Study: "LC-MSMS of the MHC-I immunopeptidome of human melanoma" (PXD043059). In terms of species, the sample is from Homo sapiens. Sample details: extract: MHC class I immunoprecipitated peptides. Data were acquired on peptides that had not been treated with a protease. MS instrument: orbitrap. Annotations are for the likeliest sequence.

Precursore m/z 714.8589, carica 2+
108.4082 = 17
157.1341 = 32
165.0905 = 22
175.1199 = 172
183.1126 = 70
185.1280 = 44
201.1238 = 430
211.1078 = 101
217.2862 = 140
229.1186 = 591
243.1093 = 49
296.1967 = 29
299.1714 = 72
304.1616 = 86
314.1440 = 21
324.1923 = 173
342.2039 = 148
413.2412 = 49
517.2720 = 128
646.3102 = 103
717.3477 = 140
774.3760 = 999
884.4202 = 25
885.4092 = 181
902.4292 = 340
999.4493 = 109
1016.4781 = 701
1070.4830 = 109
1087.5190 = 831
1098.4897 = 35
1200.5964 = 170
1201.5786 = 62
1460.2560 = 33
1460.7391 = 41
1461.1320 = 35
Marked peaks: y1 (175.1199), y2 (304.1616), y4 (517.2720), y5 (646.3102), y6 (717.3477), y7 (774.3760), y8 (902.4292), y9 (1016.4781), y10 (1087.5190), y11 (1200.5964), b2 (229.1186), b3 (342.2039), b4 (413.2412), y8-18 (884.4202), y8-17 (885.4092), y9-17 (999.4493), y10-17 (1070.4830), b2-18 (211.1078), b3-18 (324.1923), a2 (201.1238), IA-28 internal (157.1341), IA internal (185.1280), NQ internal (243.1093), IAN internal (299.1714), ANQ internal (314.1440)
Peptide: EVIANQGAENVER
Confidence: high, 99%
Modified residues: none | Elemental formula: C58H97N19O23 | Error: +1.9 ppm | Bond coverage: 10 of 12 | Taxon: Homo sapiens | Observed mass: 1427.703 Da